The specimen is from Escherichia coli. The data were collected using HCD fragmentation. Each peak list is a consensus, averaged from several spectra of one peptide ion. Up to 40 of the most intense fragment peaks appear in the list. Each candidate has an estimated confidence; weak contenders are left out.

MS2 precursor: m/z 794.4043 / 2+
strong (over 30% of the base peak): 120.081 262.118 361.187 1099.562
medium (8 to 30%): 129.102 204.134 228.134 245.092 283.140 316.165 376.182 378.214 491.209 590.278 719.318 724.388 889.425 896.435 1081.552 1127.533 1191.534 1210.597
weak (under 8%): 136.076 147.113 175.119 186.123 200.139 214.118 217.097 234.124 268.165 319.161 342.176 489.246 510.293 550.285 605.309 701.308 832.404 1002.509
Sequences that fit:
#1 FNVQPLGIEVN[Deamidated]GN[Deamidated]GK - firm, 99%
Monoisotopic mass: 1586.7940 Da; Intensity explained: 84%; Backbone bonds with an ion: 13 of 14; Order not fixed by the main ion series: F1-N2
Interpreted peaks: 120.081 -> F immonium | 129.102 -> y1-H2O | 147.113 -> y1 | 186.123 -> y2-H2O | 200.139 -> int. VQ-CO | 204.134 -> y2 | 214.118 -> int. NV | 228.134 -> int. VQ | 234.124 -> a2 | 245.092 -> b2-NH3 | 262.118 -> b2 | 268.165 -> int. PLG | 319.161 -> y3 | 342.176 -> int. NVQ | 361.187 -> b3 | 376.182 -> y4 | 489.246 -> b4 | 491.209 -> y5 | 510.293 -> int. PLGIE | 550.285 -> y11++ | 590.278 -> y6 | 605.309 -> y12-H2O++ | 701.308 -> y7-H2O | 719.318 -> y7 | 832.404 -> y8 | 889.425 -> y9 | 1002.509 -> y10 | 1081.552 -> y11-H2O | 1099.562 -> y11 | 1210.597 -> y12-NH3